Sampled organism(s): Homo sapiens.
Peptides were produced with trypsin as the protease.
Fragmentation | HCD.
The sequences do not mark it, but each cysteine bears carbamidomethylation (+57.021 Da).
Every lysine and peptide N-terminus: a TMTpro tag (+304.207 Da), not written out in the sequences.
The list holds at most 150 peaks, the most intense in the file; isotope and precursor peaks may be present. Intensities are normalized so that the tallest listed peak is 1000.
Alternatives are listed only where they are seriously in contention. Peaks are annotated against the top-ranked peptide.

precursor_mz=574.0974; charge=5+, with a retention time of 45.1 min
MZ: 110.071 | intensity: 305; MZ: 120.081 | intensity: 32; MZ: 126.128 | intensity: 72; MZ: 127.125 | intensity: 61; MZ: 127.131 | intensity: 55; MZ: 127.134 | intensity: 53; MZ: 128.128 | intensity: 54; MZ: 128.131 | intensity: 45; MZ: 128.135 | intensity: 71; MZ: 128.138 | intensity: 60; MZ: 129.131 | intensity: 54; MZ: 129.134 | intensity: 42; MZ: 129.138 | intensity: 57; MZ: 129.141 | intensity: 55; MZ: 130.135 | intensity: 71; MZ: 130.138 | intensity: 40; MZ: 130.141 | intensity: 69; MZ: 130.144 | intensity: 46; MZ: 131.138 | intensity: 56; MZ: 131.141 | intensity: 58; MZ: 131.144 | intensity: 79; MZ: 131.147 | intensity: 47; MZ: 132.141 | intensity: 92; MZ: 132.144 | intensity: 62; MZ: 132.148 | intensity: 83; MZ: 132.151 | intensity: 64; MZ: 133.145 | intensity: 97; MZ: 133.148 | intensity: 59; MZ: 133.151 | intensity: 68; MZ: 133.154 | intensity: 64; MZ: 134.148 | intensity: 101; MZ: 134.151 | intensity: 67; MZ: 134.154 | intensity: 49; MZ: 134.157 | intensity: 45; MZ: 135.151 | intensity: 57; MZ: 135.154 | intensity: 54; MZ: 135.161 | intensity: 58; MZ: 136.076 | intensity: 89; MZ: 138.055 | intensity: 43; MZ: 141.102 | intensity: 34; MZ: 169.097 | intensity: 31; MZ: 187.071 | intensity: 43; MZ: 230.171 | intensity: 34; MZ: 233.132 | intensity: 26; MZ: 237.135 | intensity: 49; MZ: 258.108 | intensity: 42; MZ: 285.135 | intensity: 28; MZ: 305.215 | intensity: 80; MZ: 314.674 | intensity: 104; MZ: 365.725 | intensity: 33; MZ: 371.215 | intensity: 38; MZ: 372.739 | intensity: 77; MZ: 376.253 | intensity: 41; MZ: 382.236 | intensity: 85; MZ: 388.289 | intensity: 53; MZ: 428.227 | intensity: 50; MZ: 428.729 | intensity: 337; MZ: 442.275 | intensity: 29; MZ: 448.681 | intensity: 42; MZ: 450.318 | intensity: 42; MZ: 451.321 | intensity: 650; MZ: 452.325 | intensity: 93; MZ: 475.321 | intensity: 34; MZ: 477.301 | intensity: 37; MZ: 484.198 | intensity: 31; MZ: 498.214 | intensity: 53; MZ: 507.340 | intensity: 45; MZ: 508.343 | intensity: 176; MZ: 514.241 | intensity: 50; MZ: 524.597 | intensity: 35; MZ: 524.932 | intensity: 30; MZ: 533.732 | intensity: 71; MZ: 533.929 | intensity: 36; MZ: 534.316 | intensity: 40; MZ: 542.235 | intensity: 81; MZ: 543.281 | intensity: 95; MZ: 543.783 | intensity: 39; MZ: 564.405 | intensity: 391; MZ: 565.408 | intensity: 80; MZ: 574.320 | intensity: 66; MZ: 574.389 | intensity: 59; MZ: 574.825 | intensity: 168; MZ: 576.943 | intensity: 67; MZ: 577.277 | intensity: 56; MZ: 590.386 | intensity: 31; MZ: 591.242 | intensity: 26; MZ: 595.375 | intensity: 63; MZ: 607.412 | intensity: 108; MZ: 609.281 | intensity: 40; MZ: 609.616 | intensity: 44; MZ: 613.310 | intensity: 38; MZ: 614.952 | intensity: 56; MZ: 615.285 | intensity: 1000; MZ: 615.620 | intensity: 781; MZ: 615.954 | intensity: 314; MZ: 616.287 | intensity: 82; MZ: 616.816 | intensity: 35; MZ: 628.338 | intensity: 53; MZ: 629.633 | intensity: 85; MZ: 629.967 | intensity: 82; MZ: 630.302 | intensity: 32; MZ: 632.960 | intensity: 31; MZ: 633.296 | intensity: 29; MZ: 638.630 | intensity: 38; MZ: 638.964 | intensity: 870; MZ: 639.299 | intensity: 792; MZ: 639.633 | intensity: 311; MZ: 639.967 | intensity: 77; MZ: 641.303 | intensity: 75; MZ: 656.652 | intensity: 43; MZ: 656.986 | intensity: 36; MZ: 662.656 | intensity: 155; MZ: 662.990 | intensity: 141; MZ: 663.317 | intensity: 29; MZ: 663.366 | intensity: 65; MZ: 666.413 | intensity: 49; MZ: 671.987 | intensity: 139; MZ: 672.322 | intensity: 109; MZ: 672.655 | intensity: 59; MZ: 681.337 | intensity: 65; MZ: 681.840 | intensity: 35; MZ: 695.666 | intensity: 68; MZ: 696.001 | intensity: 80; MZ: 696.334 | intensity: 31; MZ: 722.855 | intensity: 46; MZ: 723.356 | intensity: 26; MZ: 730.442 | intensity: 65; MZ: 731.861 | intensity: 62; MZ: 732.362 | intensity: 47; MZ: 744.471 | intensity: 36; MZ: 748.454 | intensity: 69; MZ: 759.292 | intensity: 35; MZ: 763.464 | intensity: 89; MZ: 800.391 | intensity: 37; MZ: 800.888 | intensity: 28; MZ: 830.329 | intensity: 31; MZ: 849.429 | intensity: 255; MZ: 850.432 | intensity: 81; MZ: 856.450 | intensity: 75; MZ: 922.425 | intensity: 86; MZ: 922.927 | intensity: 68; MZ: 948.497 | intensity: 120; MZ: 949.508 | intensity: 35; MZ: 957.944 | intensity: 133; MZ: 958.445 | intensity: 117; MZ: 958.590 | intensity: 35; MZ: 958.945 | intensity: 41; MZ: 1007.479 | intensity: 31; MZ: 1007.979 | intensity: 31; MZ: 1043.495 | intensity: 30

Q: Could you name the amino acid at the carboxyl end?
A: K = lysine.

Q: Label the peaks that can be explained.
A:
mz,ion
110.071,H immonium
120.081,F immonium
126.128,reporter ion
127.125,reporter ion
127.131,reporter ion
127.134,reporter ion
128.128,reporter ion
128.131,reporter ion
128.135,reporter ion
128.138,reporter ion
129.131,reporter ion
129.134,reporter ion
129.138,reporter ion
129.141,reporter ion
130.135,reporter ion
130.138,reporter ion
130.141,reporter ion
130.144,reporter ion
131.138,reporter ion
131.141,reporter ion
131.144,reporter ion
131.147,reporter ion
132.141,reporter ion
132.144,reporter ion
132.148,reporter ion
132.151,reporter ion
133.145,reporter ion
133.148,reporter ion
133.151,reporter ion
133.154,reporter ion
134.148,reporter ion
134.151,reporter ion
134.154,reporter ion
134.157,reporter ion
135.151,reporter ion
135.154,reporter ion
135.161,reporter ion
187.071,int(GE)
237.135,int(VH)
258.108,int(GEA)
285.135,int(HF)
305.215,tag ion
376.253,b1
451.321,y1
452.325,y1 isotope
477.301,b2
533.929,b12^3+
534.316,b3
543.281,b8^2+
543.783,b8^2+ isotope
564.405,y2
565.408,y2 isotope
576.943,b13^3+
577.277,b13^3+ isotope
615.285,b14^3+
615.620,b14^3+ isotope
615.954,b14^3+ 2nd isotope
616.287,b14^3+ 3rd isotope
616.816,b9^2+
638.964,b15^3+
639.299,b15^3+ isotope
639.633,b15^3+ 2nd isotope
639.967,b15^3+ 3rd isotope
663.366,b4
671.987,b16^3+
672.322,b16^3+ isotope
672.655,b16^3+ 2nd isotope
681.337,b10^2+
681.840,b10^2+ isotope
695.666,b17^3+
696.001,b17^3+ isotope
696.334,b17^3+ 2nd isotope
722.855,b11-H2O^2+
723.356,b11-H2O^2+ isotope
731.861,b11^2+
732.362,b11^2+ isotope
800.391,b12^2+
800.888,b12^2+ isotope
849.429,b6
850.432,b6 isotope
922.425,b14^2+
922.927,b14^2+ isotope
948.497,b7
949.508,b7 isotope
957.944,b15^2+
958.445,b15^2+ isotope
958.945,b15^2+ 2nd isotope
1007.479,b16^2+
1007.979,b16^2+ isotope

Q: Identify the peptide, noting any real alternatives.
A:
1) ATGEADVHFETHEDAVAAM[+15.9949]LK: 0.99

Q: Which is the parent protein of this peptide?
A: G-rich sequence factor 1 (GRSF1, Q12849), residues 439 to 459.

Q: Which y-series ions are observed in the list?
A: y1 and y2.

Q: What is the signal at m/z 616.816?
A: The ion b9^2+ gives the peak at m/z 616.816; it corresponds to the first 9 residues (ATGEADVHF), charge 2+.